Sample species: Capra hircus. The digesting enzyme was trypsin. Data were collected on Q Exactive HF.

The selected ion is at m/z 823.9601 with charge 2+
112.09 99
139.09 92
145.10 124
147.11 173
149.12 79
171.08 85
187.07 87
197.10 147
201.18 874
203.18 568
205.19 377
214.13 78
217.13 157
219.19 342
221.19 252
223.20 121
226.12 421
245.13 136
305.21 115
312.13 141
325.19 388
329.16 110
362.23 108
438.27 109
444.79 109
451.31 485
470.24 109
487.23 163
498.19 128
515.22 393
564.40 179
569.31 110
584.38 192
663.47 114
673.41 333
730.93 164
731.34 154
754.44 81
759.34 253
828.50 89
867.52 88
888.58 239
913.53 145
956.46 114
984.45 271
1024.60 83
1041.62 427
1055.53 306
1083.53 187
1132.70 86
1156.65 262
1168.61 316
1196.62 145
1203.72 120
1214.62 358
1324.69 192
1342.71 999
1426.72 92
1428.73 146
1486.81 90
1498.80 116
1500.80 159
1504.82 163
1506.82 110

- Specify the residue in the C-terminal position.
  Lysine, i.e. K.

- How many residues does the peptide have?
  The peptide is 12 residues long.

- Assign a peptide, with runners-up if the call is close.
  ADDGRPFPQVIK[+304.2054], probability 99%

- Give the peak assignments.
  451.31 -> y1 | 515.22 -> b5 | 325.19 -> internal-PQV | 673.41 -> y9²⁺ | 1168.61 -> a11 | 1055.53 -> a10 | 984.45 -> b9 | 759.34 -> b7 | 888.58 -> y5 | 1083.53 -> b10 | 564.40 -> y2 | 730.93 -> y10²⁺ | 487.23 -> a5 | 1196.62 -> b11 | 498.19 -> b5-NH3 | 305.21 -> intact tag | 956.46 -> a9 | 663.47 -> y3 | 569.31 -> internal-PFPQV | 329.16 -> internal-DGR | 470.24 -> internal-PFPQ | 438.27 -> internal-PQVI | 112.09 -> Imm-R-NH3 | 187.07 -> b2 | 1132.70 -> y7

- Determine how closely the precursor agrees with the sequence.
  Against the calculated m/z of 823.9620, the error is -2.3 ppm.

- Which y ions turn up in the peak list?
  y1, y2, y3, y5, y7, y9 and y10.

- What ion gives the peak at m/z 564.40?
  The identity of the m/z 564.40 peak is y2: the last 2 residues (IK), charge 1+.